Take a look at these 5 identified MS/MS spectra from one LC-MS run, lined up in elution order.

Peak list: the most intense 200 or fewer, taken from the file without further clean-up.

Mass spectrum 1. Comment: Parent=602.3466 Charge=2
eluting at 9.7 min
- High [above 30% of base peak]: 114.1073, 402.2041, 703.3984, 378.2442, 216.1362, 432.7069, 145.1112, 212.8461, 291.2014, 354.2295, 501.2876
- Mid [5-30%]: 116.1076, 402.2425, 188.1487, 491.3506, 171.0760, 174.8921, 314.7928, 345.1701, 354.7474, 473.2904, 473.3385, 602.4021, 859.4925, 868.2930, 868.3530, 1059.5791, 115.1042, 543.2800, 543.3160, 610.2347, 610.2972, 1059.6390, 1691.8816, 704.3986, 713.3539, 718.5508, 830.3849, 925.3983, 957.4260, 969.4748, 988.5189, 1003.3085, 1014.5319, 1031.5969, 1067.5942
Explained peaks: 378.2442 y_2, 703.3984 y_5, 859.4925 y_7, 988.5189 y_8, 402.2041 b_3, 501.2876 b_4, 713.3539 b_6, 188.1487 a_1, 114.1073 reporter, 115.1042 reporter, 116.1076 reporter, 704.3986 y_5 isotope
Suggested sequence: (+144.10)-AEGVPDLSK(+144.10) (0.95)

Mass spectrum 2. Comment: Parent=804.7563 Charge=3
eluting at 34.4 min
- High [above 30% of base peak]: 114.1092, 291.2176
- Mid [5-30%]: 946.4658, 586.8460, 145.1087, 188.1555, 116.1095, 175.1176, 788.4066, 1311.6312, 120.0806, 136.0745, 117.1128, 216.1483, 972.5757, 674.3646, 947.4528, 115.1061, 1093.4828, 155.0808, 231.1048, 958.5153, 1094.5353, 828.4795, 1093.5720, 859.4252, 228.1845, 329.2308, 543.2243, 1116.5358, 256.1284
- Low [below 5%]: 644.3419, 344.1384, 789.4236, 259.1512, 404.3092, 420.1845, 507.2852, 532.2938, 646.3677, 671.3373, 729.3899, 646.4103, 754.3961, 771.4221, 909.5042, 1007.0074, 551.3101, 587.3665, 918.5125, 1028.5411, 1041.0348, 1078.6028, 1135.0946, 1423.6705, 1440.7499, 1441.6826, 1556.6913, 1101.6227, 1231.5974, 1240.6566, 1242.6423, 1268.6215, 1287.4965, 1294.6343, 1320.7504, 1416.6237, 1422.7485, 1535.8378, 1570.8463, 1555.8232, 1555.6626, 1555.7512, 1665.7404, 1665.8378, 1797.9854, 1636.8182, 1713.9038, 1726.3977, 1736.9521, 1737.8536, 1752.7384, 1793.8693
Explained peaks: 175.1176 y_1, 532.2938 y_5, 674.3646 y_7, 788.4066 y_8, 859.4252 y_9, 946.4658 y_10, 1311.6312 y_13, 1007.0074 y_18++, 216.1483 b_1, 329.2308 b_2, 972.5757 b_7, 1101.6227 b_8, 551.3101 b_8++, 1294.6343 y_13-NH3, 1423.6705 y_14-NH3, 1535.8378 b_12-H2O, 188.1555 a_1, 120.0806 F immonium, 145.1087 whole tag, 114.1092 reporter, 115.1061 reporter, 116.1095 reporter, 117.1128 reporter
Suggested sequence: (+144.10)-ALAGQK(+144.10)DEAFFSANAAAQASR (0.99)

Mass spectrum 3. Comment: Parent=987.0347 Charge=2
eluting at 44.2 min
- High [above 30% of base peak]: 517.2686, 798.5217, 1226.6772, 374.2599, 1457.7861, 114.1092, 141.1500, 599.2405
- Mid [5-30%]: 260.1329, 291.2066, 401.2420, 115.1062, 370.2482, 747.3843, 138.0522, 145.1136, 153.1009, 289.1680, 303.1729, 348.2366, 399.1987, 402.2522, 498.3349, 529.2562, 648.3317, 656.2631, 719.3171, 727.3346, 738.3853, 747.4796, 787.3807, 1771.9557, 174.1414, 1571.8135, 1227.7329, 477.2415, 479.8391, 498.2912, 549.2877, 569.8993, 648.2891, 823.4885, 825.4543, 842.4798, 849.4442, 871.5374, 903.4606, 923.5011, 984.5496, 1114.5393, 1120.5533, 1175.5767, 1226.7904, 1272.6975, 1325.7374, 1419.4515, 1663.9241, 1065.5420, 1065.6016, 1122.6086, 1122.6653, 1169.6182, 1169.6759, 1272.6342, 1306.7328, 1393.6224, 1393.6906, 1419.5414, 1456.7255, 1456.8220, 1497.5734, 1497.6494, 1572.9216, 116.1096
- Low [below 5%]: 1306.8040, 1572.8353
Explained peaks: 798.5217 y_7, 1169.6759 y_11, 1226.6772 y_12, 1325.7374 y_13, 1456.8220 y_14, 1571.8135 y_15, 1771.9557 y_17, 289.1680 b_2, 402.2522 b_3, 517.2686 b_4, 747.3843 b_6, 370.2482 y_3-NH3, 374.2599 a_3, 114.1092 reporter, 115.1062 reporter, 116.1096 reporter
Suggested sequence: (+144.10)-GSIDMVGANADILGQIVR (0.90)

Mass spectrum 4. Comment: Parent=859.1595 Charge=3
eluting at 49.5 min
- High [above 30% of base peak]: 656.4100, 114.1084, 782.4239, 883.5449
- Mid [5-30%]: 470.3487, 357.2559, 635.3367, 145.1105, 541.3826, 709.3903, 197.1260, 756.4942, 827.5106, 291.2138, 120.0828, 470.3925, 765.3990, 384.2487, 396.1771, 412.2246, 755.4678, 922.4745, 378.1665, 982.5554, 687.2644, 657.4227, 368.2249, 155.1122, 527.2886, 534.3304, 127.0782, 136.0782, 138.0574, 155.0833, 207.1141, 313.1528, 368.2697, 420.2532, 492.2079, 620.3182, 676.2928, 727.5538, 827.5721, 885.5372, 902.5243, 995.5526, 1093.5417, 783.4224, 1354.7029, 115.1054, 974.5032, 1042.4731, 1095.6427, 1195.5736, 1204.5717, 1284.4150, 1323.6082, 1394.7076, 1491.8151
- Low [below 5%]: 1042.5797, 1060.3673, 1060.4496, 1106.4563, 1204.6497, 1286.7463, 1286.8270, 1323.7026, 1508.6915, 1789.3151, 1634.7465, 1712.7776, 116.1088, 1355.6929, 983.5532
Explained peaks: 291.2138 y_1, 420.2532 y_2, 635.3367 y_4, 782.4239 y_5, 357.2559 b_2, 470.3487 b_3, 541.3826 b_4, 656.4100 b_5, 755.4678 b_6, 883.5449 b_8, 765.3990 y_5-NH3, 1394.7076 y_12-NH3, 313.1528 int PGTG, 492.2079 int FTNE, 120.0828 F immonium, 145.1105 whole tag, 114.1084 reporter, 115.1054 reporter, 116.1088 reporter, 783.4224 y_5 isotope
Suggested sequence: (+144.10)-LVIADVAGLAPGTGTLTVFTNEK(+144.10) (0.90)

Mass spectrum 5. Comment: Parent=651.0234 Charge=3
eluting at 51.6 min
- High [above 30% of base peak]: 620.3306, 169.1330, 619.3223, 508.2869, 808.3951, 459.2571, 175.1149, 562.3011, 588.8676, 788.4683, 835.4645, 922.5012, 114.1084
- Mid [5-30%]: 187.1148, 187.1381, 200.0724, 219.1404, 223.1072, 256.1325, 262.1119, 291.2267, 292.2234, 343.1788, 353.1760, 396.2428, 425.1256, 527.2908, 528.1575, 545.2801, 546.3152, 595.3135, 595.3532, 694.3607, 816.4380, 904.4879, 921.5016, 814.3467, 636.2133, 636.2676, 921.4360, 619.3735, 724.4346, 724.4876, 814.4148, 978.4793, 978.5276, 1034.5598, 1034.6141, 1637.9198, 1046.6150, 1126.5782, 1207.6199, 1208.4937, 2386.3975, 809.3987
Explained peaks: 175.1149 y_1, 508.2869 y_4, 694.3607 y_5, 808.3951 y_6, 921.5016 y_7, 1034.5598 y_8, 620.3306 b_5, 816.4380 b_7, 545.2801 b_4-H2O, 114.1084 reporter, 809.3987 y_6 isotope
Suggested sequence: (+144.10)-GM(+15.99)LTGPVTILNWSFVR (0.90)

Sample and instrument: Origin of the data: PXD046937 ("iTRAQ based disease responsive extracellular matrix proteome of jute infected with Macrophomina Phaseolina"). The sample was taken from Corchorus olitorius. Sample conditions: run type: fraction series; material: seedling extracellular matrix; extract: CaCl2-extracted cell wall proteins; itraq mix: uninfected control (114), Macrophomina phaseolina infected 24 h (115), 48 h (116), 96 h (117); fraction: SCX fraction 3. The enzyme used for digestion was trypsin. Measurements were performed with TripleTOF 6600 as the instrument.